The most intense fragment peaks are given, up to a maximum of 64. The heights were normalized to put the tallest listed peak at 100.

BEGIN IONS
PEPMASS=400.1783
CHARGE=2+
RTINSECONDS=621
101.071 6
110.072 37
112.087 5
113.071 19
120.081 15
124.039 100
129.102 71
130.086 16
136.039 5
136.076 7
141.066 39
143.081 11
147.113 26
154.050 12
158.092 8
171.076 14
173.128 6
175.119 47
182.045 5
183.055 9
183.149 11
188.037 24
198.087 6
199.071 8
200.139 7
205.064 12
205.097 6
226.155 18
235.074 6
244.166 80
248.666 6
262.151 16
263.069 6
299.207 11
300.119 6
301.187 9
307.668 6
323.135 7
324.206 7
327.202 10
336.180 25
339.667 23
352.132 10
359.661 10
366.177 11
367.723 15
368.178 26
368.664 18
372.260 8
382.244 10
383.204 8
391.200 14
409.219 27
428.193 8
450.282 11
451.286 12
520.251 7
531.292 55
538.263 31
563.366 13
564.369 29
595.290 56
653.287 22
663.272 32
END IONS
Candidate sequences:
1. GM[+15.9949]GFM[+15.9949]PK [likely]
2. GM[+15.9949]GYMPK [unlikely]
More than one peptide fits the precursor and some of the fragments.
Measured neutral mass: 798.342 Da
Ion assignments for the first candidate:
ion	m/z
y1	147.113
y2	244.166
y3	391.200
y5	595.290
b2	205.064
y1-H2O	129.102
y1-NH3	130.086
y2-H2O	226.155
y3-CH4SO	327.202
y5-CH4SO	531.292
b2-CH4SO	141.066
b3-CH4SO	198.087
parent-CH4SO 2+	368.178
int(M[+15.9949]GF)	352.132
immonium F	120.081

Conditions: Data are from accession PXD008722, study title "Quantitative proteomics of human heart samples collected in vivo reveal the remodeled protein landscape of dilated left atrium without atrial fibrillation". Species: Homo sapiens. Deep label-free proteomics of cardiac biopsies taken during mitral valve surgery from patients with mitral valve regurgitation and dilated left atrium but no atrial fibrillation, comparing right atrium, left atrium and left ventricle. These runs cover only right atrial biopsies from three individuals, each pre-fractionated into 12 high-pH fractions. Experimental condition: material: right atrium biopsy; clinical group: mitral valve regurgitation; fraction: 7. The peptides come from proteins digested with trypsin. MS2 spectra: HCD, acquired on Q Exactive.